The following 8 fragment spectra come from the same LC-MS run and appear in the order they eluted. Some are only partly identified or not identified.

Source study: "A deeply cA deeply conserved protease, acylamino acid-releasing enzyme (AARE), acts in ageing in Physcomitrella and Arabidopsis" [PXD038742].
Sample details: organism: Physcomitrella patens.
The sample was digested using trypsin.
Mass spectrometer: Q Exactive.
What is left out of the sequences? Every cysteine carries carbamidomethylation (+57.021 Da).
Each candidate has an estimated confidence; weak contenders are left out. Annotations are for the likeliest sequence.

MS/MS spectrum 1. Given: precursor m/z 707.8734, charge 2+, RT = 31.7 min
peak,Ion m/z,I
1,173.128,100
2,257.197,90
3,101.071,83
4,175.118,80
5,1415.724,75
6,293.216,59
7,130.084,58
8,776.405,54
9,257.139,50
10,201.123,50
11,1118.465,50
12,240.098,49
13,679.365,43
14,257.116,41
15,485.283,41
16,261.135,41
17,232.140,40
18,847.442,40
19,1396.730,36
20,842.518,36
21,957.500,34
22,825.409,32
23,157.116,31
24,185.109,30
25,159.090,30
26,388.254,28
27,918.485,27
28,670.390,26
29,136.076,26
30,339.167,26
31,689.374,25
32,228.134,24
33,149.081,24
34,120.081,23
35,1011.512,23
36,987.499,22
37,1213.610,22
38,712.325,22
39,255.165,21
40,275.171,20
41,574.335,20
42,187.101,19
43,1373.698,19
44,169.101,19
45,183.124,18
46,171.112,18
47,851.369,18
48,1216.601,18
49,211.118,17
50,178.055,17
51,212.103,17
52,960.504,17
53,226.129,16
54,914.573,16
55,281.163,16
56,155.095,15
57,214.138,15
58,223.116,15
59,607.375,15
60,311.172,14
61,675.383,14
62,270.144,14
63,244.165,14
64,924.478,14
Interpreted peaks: 275.171 is y2 +QK, 388.254 is y3 +L, 574.335 is y4 +W, 675.383 is y5 +T, 130.084 is y1-NH3, 240.098 is b2-NH3, 339.167 is b3-NH3, 101.071 is a1, 159.090 is Imm-W
Best candidate: QQVQQQTWLQK, probability 70% or TVTTSVLNSNYSK isolated at M+1, probability 5% or another sequence or form, probability 25%
Different peptides fit this precursor.

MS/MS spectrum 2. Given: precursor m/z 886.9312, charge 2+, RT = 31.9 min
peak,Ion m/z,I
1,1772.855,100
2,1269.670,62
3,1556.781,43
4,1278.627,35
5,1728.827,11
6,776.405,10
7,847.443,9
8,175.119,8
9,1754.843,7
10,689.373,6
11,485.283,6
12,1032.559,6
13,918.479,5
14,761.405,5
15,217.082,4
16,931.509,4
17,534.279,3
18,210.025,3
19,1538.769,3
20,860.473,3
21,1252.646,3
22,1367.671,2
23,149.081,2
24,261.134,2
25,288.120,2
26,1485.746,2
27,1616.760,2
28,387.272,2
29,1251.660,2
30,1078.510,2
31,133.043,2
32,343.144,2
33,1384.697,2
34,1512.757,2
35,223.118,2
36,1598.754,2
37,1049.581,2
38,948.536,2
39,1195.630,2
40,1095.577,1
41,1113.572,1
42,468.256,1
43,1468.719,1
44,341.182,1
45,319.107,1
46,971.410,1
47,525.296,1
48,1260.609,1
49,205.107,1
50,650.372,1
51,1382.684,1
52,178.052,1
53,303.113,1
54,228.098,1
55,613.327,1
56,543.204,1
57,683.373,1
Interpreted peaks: 175.119 is y1 +R, 650.372 is y5, 948.536 is y8 +AVQ, 1049.581 is y9 +T, 525.296 is y9++, 1269.670 is y11 +GY, 1384.697 is y12 +D, 1485.746 is y13 +T, 1556.781 is y14 +A, 217.082 is b2 +TD, 288.120 is b3 +A, 1598.754 is b15, 534.279 is y4-NH3, 761.405 is y6-NH3, 860.473 is y7-NH3, 931.509 is y8-NH3, 1032.559 is y9-NH3, 1195.630 is y10-NH3, 1251.660 is y11-H2O, 1252.646 is y11-NH3, 1367.671 is y12-NH3, 1468.719 is y13-NH3, 1538.769 is y14-H2O, 543.204 is b6-H2O, 1772.855 is p
Best candidate: TDATDGYTAVQVGYRR, probability 99%
Precursor error: -0.6 ppm; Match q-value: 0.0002

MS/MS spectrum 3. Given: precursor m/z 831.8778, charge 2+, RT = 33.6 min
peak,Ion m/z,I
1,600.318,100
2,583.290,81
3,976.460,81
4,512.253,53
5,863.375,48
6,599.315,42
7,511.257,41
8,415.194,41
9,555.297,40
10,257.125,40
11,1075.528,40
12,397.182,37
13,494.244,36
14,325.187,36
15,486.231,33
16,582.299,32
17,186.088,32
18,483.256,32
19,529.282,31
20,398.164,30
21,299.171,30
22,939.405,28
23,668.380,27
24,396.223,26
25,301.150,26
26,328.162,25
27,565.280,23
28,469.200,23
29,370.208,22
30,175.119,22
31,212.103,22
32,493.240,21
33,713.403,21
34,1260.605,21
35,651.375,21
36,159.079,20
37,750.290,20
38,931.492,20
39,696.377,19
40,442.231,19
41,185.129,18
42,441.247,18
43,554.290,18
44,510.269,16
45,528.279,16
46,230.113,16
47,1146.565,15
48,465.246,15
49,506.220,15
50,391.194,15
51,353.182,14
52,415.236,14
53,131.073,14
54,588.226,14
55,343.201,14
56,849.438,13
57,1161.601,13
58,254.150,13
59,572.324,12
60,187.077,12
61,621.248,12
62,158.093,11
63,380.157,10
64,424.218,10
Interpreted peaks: 175.119 is y1 +R, 391.194 is y3 +TD, 506.220 is y4 +D, 621.248 is y5 +D, 750.290 is y6 +E, 863.375 is y7 +L, 976.460 is y8 +I, 1075.528 is y9 +V, 1146.565 is y10 +A, 1260.605 is y11 +N, 588.226 is b6, 158.093 is y1-NH3, 159.079 is a2
Best candidate: DASENAVILEDDTDR, probability 99%
Precursor error: +1.8 ppm; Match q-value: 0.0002

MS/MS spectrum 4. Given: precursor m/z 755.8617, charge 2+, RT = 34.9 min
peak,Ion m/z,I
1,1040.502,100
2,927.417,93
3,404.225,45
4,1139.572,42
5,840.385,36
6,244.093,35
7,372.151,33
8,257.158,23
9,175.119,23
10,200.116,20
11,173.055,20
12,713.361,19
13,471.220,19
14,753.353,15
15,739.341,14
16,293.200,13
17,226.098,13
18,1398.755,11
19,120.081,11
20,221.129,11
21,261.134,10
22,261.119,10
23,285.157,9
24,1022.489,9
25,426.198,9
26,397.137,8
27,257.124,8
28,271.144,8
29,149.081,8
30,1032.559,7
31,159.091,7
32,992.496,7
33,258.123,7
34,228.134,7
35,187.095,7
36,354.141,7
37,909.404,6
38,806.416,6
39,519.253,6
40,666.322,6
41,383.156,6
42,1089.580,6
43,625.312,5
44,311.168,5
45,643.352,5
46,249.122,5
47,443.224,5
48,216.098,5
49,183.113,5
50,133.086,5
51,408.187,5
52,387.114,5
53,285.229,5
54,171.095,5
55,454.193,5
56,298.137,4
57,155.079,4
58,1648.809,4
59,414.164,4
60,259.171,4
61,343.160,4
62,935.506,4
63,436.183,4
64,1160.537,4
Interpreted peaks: 175.119 is y1 +R, 404.225 is y4 +GTA, 519.253 is y5 +D, 666.322 is y6 +F, 753.353 is y7 +S, 840.385 is y8 +S, 927.417 is y9 +S, 1040.502 is y10 +L, 1139.572 is y11 +V, 173.055 is b2 +DG, 244.093 is b3 +A, 372.151 is b4 +Q, 471.220 is b5 +V, 909.404 is y9-H2O, 1022.489 is y10-H2O, 625.312 is y12-H2O++, 354.141 is b4-H2O, 454.193 is b5-NH3, 216.098 is a3, 443.224 is a5, 228.134 is internal QV, 257.124 is internal GAQ, 120.081 is Imm-F
Best candidate: DGAQVLSSSFDGTAR, probability 99%
Precursor error: +1.9 ppm; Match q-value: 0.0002

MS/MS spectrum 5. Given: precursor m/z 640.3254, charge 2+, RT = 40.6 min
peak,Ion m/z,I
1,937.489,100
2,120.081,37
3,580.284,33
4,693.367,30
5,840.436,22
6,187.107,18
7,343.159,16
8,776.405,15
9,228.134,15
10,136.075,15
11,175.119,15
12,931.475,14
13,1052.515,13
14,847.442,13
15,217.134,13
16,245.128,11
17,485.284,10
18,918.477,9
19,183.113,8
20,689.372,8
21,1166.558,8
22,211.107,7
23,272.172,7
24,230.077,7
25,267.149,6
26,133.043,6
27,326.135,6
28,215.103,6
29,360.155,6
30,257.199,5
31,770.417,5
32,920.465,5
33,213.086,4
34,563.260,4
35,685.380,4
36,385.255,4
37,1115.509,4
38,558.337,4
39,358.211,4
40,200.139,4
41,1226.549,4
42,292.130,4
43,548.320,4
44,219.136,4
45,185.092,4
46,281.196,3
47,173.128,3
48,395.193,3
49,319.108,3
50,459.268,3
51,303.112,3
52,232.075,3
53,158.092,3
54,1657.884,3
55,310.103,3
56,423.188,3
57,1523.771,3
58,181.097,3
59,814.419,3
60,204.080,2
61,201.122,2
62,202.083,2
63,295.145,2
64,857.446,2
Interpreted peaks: 175.119 is y1 +R, 580.284 is y5, 693.367 is y6 +L, 840.436 is y7 +F, 937.489 is y8 +P, 1052.515 is y9 +D, 1166.558 is y10 +N, 228.134 is b2 +IN, 343.159 is b3 +D, 158.092 is y1-NH3, 563.260 is y5-NH3, 920.465 is y8-NH3, 211.107 is b2-NH3, 326.135 is b3-NH3, 423.188 is b4-NH3, 200.139 is a2, 185.092 is internal DP-CO, 202.083 is internal ND-CO, 213.086 is internal DP, 217.134 is internal PF-CO, 230.077 is internal ND, 245.128 is internal PF, 292.130 is internal GSF, 358.211 is internal PFL, 360.155 is internal DPF, 120.081 is Imm-F
Best candidate: INDPFLNGSFR, probability 99%
Precursor error: +0.4 ppm; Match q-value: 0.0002
Probable co-eluting peptide: DVFFYQADDEHYIPR (3+, m/z 638.96): 215.103 is b2, 272.172 is y2, 385.255 is y3, 548.320 is y4, 685.380 is y5, 814.419 is y6, 1115.509 is y9

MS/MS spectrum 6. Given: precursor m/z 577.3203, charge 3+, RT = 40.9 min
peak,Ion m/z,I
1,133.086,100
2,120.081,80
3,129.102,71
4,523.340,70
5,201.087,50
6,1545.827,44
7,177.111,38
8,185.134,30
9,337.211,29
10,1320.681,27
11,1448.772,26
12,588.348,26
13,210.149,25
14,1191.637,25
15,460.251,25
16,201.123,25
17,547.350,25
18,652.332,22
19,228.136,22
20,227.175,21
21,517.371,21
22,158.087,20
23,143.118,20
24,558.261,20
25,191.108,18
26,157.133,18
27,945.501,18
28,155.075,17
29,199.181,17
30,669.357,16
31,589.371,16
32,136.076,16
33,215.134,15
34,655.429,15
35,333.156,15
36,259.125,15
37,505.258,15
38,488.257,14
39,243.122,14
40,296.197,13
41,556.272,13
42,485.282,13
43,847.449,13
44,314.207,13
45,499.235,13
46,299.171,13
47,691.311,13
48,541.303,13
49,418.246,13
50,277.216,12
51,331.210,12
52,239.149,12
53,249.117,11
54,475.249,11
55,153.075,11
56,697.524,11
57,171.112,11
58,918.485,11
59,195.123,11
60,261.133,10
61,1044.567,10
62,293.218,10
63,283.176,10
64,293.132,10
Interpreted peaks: 331.210 is y3 +VGR, 460.251 is y4 +E, 588.348 is y5 +K, 945.501 is y8 +DEI, 1044.567 is y9 +V, 1191.637 is y10 +F, 1320.681 is y11 +E, 1448.772 is y12 +K, 1545.827 is y13 +P, 652.332 is y11-NH3++, 669.357 is b6-NH3, 157.133 is a2, 120.081 is Imm-F
Best candidate: IAPKEFVDEIKEVGR, probability 99%
Precursor error: -1.1 ppm; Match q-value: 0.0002

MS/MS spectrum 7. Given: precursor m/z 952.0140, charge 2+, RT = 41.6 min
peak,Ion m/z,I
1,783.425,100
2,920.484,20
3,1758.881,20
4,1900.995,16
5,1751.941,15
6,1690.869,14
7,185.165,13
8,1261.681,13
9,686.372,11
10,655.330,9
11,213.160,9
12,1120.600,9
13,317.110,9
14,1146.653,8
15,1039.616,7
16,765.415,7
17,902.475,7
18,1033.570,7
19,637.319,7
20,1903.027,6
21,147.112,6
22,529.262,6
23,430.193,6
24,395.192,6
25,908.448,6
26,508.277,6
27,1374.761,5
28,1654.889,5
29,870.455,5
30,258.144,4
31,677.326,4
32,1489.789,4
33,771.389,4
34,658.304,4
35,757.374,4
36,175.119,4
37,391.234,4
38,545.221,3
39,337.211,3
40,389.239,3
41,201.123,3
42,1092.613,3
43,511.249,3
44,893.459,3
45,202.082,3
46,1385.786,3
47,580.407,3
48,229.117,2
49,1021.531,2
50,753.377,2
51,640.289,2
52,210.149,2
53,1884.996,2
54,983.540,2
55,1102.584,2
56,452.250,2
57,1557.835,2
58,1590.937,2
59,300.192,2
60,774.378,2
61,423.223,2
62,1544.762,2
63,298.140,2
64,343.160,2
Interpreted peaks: 147.112 is y1 +K, 389.239 is y3 +LE, 686.372 is y6 +PAE, 783.425 is y7 +P, 920.484 is y8 +H, 1033.570 is y9 +L, 1146.653 is y10 +L, 1261.681 is y11 +D, 1374.761 is y12 +I, 1489.789 is y13 +D, 1690.869 is y15 +SN, 902.475 is y16++ +L, 213.160 is b2 +VL, 300.192 is b3 +S, 529.262 is b5 +ND, 757.374 is b7 +ID, 870.455 is b8 +L, 983.540 is b9 +L, 1120.600 is b10 +H, 258.144 is y2-H2O, 765.415 is y7-H2O, 508.277 is y9-H2O++, 511.249 is b5-H2O, 1102.584 is b10-H2O, 185.165 is a2, 1092.613 is a10, 1903.027 is p, 201.123 is internal LS, 202.082 is internal SN, 229.117 is internal DI, 298.140 is internal PAE, 317.110 is internal SND, 343.160 is internal NDI, 395.192 is internal PPAE, 430.193 is internal LSND, 637.319 is internal PPAELE
Best candidate: VLSNDIDLLHPPAELEK, probability 99%
Precursor error: +1.9 ppm; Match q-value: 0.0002

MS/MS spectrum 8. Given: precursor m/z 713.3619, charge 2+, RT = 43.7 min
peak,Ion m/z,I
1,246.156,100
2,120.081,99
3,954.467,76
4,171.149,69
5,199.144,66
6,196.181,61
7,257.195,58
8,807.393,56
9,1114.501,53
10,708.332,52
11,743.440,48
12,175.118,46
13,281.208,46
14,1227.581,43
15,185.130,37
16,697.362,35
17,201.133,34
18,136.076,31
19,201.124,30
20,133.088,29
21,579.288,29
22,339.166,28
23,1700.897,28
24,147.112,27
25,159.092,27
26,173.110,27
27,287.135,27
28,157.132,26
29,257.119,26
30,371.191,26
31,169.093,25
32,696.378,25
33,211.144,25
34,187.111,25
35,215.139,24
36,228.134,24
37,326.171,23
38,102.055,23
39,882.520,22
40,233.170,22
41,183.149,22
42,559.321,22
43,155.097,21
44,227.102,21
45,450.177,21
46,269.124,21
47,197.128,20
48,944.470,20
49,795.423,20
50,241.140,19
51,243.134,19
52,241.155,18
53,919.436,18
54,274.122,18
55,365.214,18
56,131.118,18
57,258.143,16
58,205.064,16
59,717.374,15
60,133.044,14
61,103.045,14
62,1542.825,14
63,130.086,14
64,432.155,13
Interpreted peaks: 175.118 is y1 +R, 246.156 is y2 +A, 579.288 is y5 +FAD, 708.332 is y6 +E, 807.393 is y7 +V, 954.467 is y8 +F, 1114.501 is y9 +C, 1227.581 is y10 +L, 199.144 is b2 +VV, 171.149 is a2, 102.055 is Imm-E, 120.081 is Imm-F, 133.044 is Imm-C(cam)
Best candidate: VVLCFVEFADAR, probability 99%
Precursor error: -2.1 ppm; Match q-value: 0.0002